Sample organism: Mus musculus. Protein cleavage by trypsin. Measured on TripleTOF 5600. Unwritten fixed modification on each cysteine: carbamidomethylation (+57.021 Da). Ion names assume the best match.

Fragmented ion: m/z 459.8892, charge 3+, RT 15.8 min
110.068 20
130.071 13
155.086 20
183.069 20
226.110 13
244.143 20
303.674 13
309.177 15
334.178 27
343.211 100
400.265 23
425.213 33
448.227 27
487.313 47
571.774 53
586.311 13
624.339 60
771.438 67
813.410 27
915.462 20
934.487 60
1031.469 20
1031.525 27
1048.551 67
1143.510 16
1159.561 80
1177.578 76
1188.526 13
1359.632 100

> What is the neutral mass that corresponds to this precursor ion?
1376.646 Da, i.e. (m/z − 1.00728) × 3.

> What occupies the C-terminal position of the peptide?
Lysine, i.e. K.

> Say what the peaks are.
- 400.265: y3
- 771.438: y6
- 934.487: y7
- 1048.551: y8
- 1177.578: y9
- 303.674: y5-18^2
- 1031.525: y8-17
- 1159.561: y9-18

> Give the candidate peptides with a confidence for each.
EAENYFHSRPK (almost certain, 98%)

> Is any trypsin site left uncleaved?
Missed sites: 0.

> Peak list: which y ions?
y3, y6, y7, y8 and y9.

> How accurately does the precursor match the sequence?
Calculation gives m/z 459.8897, hence an error of -1.1 ppm.

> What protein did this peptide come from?
Pyridoxine-5'-phosphate oxidase (Pnpo, Q91XF0), residues 153 to 163.